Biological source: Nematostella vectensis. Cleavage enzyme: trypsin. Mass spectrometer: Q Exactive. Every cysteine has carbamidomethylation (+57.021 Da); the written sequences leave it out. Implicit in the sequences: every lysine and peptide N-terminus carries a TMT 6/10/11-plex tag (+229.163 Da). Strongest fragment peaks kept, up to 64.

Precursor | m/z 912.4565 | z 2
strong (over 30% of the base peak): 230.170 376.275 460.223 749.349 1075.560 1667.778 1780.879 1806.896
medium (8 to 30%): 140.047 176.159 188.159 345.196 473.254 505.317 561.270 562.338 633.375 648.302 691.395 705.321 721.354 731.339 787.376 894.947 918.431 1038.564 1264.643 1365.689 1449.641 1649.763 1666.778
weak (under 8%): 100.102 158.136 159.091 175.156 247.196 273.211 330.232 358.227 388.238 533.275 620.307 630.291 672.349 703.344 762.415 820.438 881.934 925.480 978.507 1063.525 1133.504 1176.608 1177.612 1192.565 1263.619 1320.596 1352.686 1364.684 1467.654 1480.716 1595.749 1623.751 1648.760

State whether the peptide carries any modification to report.
No modification to report.

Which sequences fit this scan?
DDTSTPGTEWEK, 0.99

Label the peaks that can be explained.
159.091 imm. W | 230.170 tag ion | 345.196 b(1) | 376.275 y(1) | 460.223 b(2) | 505.317 y(2) | 533.275 a(3) | 561.270 b(3) | 620.307 a(4) | 630.291 b(4)-H2O | 648.302 b(4) | 691.395 y(3) | 721.354 a(5) | 731.339 b(5)-H2O | 749.349 b(5) | 820.438 y(4) | 978.507 y(6) | 1075.560 y(7) | 1133.504 b(9) | 1176.608 y(8) | 1364.684 y(10)

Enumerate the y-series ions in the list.
y1, y2, y3, y4, y6, y7, y8 and y10.

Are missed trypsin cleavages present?
The peptide contains none.

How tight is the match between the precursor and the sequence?
The expected m/z is 912.4568, making the error -0.3 ppm.